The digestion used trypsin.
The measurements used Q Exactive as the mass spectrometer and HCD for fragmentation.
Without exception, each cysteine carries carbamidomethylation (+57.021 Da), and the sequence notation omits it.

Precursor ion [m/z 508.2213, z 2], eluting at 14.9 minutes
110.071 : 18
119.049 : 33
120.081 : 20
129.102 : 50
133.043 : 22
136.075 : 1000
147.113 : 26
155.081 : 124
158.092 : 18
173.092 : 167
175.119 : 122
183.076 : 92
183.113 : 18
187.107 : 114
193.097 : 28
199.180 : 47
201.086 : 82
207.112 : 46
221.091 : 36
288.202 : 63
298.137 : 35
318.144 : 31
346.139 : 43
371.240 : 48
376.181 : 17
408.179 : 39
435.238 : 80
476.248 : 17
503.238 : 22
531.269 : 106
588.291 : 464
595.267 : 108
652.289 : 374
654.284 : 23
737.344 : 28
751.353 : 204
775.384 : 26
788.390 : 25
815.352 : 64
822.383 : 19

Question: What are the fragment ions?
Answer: 175.12 [y1]; 288.20 [y2]; 435.24 [y3]; 595.27 [y4]; 298.14 [y4 2+]; 652.29 [y5]; 815.35 [y6]; 408.18 [y6 2+]; 201.09 [b2]; 158.09 [y1-NH3]; 371.24 [y3-CH4SO]; 531.27 [y4-CH4SO]; 588.29 [y5-CH4SO]; 751.35 [y6-CH4SO]; 376.18 [y6-CH4SO 2+]; 183.08 [b2-H2O]; 346.14 [b3-H2O]; 173.09 [a2]; 193.10 [int YG-CO]; 221.09 [int YG]; 133.04 [imm C(cam)]; 136.08 [imm Y]

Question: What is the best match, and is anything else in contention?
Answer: EAYGCM[+15.9949]LR
Chance of being right: 0.99

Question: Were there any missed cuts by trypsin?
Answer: No site was missed.

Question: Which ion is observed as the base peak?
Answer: What appears at m/z 136.075 is imm Y, namely the immonium ion of tyrosine.

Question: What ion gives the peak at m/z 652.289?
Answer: m/z 652.289, ion y5, the last 5 residues (GCMLR), charge 1+.